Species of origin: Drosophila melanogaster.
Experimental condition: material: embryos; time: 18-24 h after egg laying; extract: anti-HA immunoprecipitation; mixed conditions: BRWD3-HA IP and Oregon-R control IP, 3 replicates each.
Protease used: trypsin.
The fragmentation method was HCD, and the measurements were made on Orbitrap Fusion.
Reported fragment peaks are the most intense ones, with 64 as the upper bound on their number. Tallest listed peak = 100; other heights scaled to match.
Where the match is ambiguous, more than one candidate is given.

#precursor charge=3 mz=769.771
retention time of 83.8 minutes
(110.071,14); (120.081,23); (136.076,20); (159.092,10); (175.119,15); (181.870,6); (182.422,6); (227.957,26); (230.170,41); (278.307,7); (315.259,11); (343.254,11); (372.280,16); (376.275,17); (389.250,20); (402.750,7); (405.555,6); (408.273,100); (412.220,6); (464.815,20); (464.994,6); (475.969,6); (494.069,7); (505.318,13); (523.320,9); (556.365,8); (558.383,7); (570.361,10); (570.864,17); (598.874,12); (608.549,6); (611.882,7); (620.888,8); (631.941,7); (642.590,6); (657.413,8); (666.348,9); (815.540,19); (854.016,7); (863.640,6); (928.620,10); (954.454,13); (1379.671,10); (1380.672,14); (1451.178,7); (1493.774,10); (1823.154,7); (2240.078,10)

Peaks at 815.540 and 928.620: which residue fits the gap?
The peaks are 113.080 apart, matching leucine or isoleucine (L/I) with residue mass 113.084.

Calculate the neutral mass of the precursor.
By the relation M = (m/z − 1.00728) × 3, M is 2306.291 Da.

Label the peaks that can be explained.
175.119 -> y1; 389.250 -> y3; 954.454 -> y8; 1379.671 -> y12; 343.254 -> b1; 815.540 -> b3; 408.273 -> b3 2+; 928.620 -> b4; 464.815 -> b4 2+; 570.361 -> b6 2+; 620.888 -> b7 2+; 611.882 -> b7-H2O 2+; 315.259 -> a1; 120.081 -> imm. F; 230.170 -> whole tag; 1380.672 -> y12 isotope

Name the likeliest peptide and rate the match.
(tmt)-IK(tmt)DIPNTLSSFEDLTR, probability 99%

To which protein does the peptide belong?
Eukaryotic translation initiation factor 3 subunit C (eIF3c, A1ZAX1), residues 68 to 83.

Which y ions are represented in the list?
y1, y3, y8 and y12.

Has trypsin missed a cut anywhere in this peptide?
The missed-cleavage count is 1, with no cut after K2.

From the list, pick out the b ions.
b1, b3, b4, b6 and b7.